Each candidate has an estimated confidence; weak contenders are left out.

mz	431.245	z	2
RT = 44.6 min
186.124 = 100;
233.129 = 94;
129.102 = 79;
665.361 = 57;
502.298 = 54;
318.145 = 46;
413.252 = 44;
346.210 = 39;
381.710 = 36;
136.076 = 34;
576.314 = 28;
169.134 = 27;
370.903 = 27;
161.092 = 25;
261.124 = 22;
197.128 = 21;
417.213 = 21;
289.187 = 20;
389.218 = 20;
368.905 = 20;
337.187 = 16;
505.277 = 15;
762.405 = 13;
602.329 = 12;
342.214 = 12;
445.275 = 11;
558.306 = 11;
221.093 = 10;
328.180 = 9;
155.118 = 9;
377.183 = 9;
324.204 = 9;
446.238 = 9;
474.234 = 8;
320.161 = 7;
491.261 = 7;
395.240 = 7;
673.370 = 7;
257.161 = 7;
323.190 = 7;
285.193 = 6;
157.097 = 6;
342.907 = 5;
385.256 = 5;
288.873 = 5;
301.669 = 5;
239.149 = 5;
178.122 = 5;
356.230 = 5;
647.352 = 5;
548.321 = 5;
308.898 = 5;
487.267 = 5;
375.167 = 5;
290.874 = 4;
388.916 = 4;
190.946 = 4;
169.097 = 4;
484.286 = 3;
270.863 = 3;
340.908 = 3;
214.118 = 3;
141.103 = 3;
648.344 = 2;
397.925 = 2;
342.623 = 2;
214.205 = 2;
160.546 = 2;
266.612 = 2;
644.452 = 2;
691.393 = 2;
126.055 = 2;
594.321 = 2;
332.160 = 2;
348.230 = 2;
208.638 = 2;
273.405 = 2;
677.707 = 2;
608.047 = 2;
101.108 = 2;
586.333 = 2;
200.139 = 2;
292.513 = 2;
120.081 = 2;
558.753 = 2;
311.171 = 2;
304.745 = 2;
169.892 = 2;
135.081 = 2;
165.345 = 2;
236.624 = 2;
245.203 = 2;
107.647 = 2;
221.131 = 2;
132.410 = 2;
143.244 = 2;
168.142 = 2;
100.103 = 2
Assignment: VPYGVGKAA
Assignment confidence: almost certain, 99%
Elemental formula: C40H64N10O11 | Intensity explained: 41% | Cleavages seen: 7 of 8 | Organism: Homo sapiens | Measured neutral mass: 860.475 Da | Order taken from the database: none
What each peak is:
y2	161.092
y3	289.187
y4	346.210
y5	445.275
y6	502.298
y7	665.361
y8(2+)	381.710
b2	197.128
b4	417.213
a2	169.134
a4	389.218
int(GVG)	214.118
int(GKA)	257.161
int(VGK)	285.193
int(PYG)	318.145
int(YGV)	320.161
int(GVGK)	342.214
int(VGKA)	356.230
int(YGVG)	377.183
int(PYGVG)	474.234
int(PYGVGK)	602.329
immonium K	101.108
immonium Y	136.076

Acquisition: Sample source (organism): Homo sapiens. Sample conditions: material: peripheral blood mononuclear cells; clinical group: acute myeloid leukemia; extract: HLA-bound peptides (immunoprecipitation). Sample preparation did not include digestion with a protease. The peptide ions were fragmented by HCD.